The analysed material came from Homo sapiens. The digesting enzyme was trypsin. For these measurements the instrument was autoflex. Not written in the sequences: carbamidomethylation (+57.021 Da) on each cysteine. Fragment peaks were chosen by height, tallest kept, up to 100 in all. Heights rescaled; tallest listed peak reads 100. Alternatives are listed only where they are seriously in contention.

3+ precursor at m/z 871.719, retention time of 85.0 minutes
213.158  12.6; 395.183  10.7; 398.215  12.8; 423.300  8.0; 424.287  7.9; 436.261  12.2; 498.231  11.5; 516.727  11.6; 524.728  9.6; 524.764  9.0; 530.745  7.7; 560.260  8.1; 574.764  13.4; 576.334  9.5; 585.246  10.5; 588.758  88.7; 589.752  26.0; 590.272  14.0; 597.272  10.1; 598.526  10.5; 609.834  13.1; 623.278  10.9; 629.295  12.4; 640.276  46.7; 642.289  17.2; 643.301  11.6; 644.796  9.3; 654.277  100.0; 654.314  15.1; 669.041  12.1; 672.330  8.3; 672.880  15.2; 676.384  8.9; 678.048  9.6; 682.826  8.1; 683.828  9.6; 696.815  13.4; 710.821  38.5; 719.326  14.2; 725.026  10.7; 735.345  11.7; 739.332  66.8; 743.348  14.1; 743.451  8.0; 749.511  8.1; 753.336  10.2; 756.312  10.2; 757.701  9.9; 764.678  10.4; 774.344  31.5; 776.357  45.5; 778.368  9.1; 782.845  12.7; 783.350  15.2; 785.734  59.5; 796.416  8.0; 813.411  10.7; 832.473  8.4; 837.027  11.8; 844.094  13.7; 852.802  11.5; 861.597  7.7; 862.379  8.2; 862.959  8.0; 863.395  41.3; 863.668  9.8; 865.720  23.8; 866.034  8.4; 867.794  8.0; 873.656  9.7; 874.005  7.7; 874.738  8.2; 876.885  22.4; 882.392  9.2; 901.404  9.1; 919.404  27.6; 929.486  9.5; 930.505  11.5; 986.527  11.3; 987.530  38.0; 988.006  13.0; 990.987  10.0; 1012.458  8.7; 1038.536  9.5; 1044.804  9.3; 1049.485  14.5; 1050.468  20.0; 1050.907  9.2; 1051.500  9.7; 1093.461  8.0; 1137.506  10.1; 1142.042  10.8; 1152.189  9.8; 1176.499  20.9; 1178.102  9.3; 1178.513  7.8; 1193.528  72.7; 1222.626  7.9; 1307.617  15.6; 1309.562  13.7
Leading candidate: DVYHHTFFEMLGSWSFGDYFK
Estimated confidence: probable, 90%
Next best: -
PTMs: none
Cleavages seen: 9 of 20
Protein's organism: Homo sapiens
Precursor neutral mass: 2612.135 Da
Order not fixed by the main ion series: D1-T6, F7-E9, G17-K21
Peak identities: 654.277 [b10++], 588.758 [b9++], 1193.528 [y10], 739.332 [b12++], 776.357 [y6], 863.395 [y7], 710.821 [b11++], 919.404 [b15++], 865.720 [precursor-H2O+++], 1176.499 [b9], 783.350 [b13++ 13C], 1049.485 [y8], 719.326 [y12++], 782.845 [b13++], 629.295 [y5], 516.727 [y8-NH3++], 753.336 [b6], 597.272 [y10++], 644.796 [y11-H2O++], 882.392 [b7-H2O], 1012.458 [b17-H2O++], 866.034 [precursor-NH3+++]